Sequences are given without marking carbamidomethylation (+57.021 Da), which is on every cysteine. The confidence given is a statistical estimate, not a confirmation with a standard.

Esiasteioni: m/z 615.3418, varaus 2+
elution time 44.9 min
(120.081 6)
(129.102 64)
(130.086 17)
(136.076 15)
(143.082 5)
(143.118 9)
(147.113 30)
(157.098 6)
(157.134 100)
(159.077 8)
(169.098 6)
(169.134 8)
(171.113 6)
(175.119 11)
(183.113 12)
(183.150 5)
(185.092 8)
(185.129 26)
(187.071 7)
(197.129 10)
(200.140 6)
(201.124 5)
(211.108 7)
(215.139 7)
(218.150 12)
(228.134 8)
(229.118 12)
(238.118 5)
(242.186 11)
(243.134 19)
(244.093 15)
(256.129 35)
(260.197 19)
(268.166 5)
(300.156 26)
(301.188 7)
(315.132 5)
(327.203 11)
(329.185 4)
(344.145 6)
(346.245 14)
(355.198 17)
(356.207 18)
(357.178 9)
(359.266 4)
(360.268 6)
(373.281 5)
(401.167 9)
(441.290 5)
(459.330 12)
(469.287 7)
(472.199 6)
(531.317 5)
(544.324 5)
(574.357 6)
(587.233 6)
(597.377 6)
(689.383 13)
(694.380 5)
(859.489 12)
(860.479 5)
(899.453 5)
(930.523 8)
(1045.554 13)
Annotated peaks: {"147.11": "y1", "218.15": "y2", "346.25": "y3", "459.33": "y4", "574.36": "y5", "689.38": "y6", "859.49": "y8", "930.52": "y9", "1045.55": "y10", "185.13": "b2", "300.16": "b3", "129.10": "y1-H2O", "130.09": "y1-NH3", "200.14": "y2-H2O", "201.12": "y2-NH3", "157.13": "a2", "244.09": "int. DAG", "344.15": "int. IDD", "357.18": "int. IDAG", "401.17": "int. GIDD"}
Sequence: AIDAGIDDLKAK (prob. 99%)
Molecular formula: C53H92N14O19; Calculated monoisotopic mass: 1228.6663 Da; Precursor mass error: +2.2 ppm; Species: Treponema denticola; Neutral mass: 1228.669 Da; Stretches of unproven order: A1-I2, G5-I6

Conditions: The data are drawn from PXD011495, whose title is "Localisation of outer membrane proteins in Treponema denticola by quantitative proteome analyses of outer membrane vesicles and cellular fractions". Organism: Treponema denticola ATCC 35405. Sample details: strain: ATCC 35405. Enzyme: trypsin. MS2 spectra: HCD, acquired on Q Exactive.